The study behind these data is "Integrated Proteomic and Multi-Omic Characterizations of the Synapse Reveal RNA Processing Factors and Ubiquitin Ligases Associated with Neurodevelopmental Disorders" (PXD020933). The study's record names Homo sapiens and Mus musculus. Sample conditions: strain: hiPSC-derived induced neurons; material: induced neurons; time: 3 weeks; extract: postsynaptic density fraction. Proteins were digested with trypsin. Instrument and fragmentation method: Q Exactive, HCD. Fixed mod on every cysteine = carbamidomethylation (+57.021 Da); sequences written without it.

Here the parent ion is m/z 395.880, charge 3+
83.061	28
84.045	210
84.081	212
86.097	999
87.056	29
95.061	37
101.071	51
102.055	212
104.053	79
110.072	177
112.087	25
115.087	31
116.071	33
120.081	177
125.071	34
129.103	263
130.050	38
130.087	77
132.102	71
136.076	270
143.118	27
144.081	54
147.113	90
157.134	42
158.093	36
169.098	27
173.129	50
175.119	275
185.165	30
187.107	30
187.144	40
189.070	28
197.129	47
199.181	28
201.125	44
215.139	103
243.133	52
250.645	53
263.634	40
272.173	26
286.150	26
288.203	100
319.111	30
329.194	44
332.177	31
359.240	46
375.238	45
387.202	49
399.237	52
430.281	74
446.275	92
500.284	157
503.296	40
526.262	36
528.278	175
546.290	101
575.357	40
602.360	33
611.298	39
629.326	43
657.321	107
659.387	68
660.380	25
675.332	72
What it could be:
#1 (+26.02)-LRDDTEAAIR, 0.60
Assigned peaks:
83.061	28 "?"
84.045	210 "immonium E-18"
84.081	212 "?"
86.097	999 "immonium L/I"
87.056	29 "?"
95.061	37 "?"
101.071	51 "?"
102.055	212 "immonium E"
104.053	79 "?"
110.072	177 "?"
112.087	25 "immonium R-17"
115.087	31 "?"
116.071	33 "?"
120.081	177 "?"
125.071	34 "?"
129.103	263 "?"
130.050	38 "?"
130.087	77 "?"
132.102	71 "?"
136.076	270 "?"
143.118	27 "?"
144.081	54 "?"
147.113	90 "?"
157.134	42 "?"
158.093	36 "y1-17"
169.098	27 "?"
173.129	50 "?"
175.119	275 "y1"
185.165	30 "?"
187.107	30 "?"
187.144	40 "?"
189.070	28 "?"
197.129	47 "?"
199.181	28 "?"
201.125	44 "?"
215.139	103 "?"
243.133	52 "?"
250.645	53 "?"
263.634	40 "b4^2"
272.173	26 "?"
286.150	26 "?"
288.203	100 "y2"
319.111	30 "?"
329.194	44 "?"
332.177	31 "?"
359.240	46 "y3"
375.238	45 "?"
387.202	49 "?"
399.237	52 "?"
430.281	74 "y4"
446.275	92 "?"
500.284	157 "?"
503.296	40 "?"
526.262	36 "b4"
528.278	175 "?"
546.290	101 "?"
575.357	40 "?"
602.360	33 "?"
611.298	39 "?"
629.326	43 "?"
657.321	107 "?"
659.387	68 "?"
660.380	25 "?"
675.332	72 "?"